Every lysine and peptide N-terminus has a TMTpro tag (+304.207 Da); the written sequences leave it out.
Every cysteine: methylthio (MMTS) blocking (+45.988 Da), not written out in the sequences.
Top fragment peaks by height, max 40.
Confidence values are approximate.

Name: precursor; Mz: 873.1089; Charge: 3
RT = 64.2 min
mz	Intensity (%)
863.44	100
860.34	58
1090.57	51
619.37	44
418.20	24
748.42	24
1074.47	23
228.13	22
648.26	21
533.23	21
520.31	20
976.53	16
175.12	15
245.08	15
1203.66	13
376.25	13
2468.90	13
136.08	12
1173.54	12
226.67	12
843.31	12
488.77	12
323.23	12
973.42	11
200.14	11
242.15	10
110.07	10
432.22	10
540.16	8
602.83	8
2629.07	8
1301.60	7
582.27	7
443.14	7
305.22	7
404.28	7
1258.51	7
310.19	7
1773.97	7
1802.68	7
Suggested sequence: ASGVEDLNIIQVTIPDDDNER [99%]
Modified residues: only the fixed ones | Elemental formula: C104[13C]7H182N28[15N]2O42 | Calculated monoisotopic mass: 2616.3203 Da | Cleavages seen: 17 of 20 | From protein: General transcription factor II-I (GTF2I, P78347) | Neutral mass: 2616.305 Da
Peak identities: 175.12 [y_1], 418.20 [y_3], 533.23 [y_4], 648.26 [y_5], 860.34 [y_7], 973.42 [y_8], 1074.47 [y_9], 1173.54 [y_10], 1301.60 [y_11], 376.25 [b_1], 520.31 [b_3], 619.37 [b_4], 748.42 [b_5], 863.44 [b_6], 976.53 [b_7], 1090.57 [b_8], 1203.66 [b_9], 843.31 [y_7-NH3], 200.14 [int. LN-CO], 228.13 [int. LN], 242.15 [int. IQ], 245.08 [int. ED], 443.14 [int. PDDD], 305.22 [cleaved tag]

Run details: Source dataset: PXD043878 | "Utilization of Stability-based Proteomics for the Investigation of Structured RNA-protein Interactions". Taxon: Homo sapiens. Recorded for this sample: strain: LNCaP; material: nuclear lysate. The protein sample was treated with trypsin for digestion. Acquisition details: instrument Orbitrap Exploris 480, fragmentation HCD.